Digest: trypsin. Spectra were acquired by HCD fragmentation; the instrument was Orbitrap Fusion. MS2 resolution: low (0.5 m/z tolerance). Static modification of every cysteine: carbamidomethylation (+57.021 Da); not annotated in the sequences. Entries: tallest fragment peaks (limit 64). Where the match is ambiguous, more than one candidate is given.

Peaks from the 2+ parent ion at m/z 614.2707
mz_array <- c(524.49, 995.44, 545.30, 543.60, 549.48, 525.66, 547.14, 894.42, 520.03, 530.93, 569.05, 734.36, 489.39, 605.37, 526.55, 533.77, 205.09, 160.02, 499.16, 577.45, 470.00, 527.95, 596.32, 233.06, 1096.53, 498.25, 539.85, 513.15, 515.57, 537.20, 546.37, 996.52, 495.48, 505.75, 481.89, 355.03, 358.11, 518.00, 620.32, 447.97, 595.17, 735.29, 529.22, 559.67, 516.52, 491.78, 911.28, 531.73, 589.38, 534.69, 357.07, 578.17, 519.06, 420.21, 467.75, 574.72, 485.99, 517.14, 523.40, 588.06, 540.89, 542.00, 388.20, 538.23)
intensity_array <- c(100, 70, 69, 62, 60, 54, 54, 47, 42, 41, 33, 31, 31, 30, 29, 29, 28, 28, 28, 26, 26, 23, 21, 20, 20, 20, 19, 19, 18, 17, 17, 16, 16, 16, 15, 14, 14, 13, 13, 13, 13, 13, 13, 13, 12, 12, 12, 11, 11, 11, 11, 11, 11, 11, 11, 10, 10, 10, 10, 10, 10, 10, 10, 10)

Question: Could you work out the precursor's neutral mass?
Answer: The calculation (m/z − 1.00728) × 2 returns 1226.527 Da.

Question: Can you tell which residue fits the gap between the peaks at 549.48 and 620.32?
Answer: Here the gap is 70.84, a match for alanine (A) with its residue mass of 71.04.

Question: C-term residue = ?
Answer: Lysine (K)

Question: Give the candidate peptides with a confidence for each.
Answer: MTTCNAEATTK (firm)

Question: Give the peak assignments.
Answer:
mz,ion
205.09,a2
233.06,b2
420.21,y4
498.25,y9++
549.48,y5
605.37,parent-H2O++
620.32,y6
734.36,y7
735.29,y7 isotope
894.42,y8
995.44,y9
996.52,y9 isotope
1096.53,y10

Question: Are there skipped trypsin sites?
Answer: Count: 0.

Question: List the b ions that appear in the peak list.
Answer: b2.